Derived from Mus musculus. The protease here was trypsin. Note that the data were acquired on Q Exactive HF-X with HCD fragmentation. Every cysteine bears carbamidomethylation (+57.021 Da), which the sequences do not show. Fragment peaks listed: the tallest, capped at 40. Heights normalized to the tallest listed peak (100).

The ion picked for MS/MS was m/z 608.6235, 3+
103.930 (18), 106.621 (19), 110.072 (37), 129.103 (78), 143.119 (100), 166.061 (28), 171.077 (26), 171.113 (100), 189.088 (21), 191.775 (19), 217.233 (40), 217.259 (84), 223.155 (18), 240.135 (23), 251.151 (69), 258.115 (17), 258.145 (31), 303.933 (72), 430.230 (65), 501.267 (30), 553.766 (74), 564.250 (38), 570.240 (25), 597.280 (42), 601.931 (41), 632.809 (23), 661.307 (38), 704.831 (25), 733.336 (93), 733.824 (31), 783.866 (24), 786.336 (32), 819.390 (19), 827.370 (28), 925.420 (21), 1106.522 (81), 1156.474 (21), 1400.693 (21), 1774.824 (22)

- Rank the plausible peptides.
  1. VASTGSGASPGDAHQAPGEK - confident, 99%

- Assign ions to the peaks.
  a2: 143.12
b2: 171.11
y16^2: 733.34
y11: 1106.52
y1-H2O: 129.10
y11^2: 553.77
y4: 430.23
y12^2: 597.28
y14^2: 661.31
imm. H: 110.07
b3: 258.15
y5: 501.27
y18^2: 827.37
int. ST-H2O: 171.08
y15^2: 704.83
y17^2: 783.87
b3-H2O: 240.14
int. ST: 189.09

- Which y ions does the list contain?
  y4, y5, y11, y12, y14, y15, y16, y17 and y18.

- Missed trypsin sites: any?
  No, none.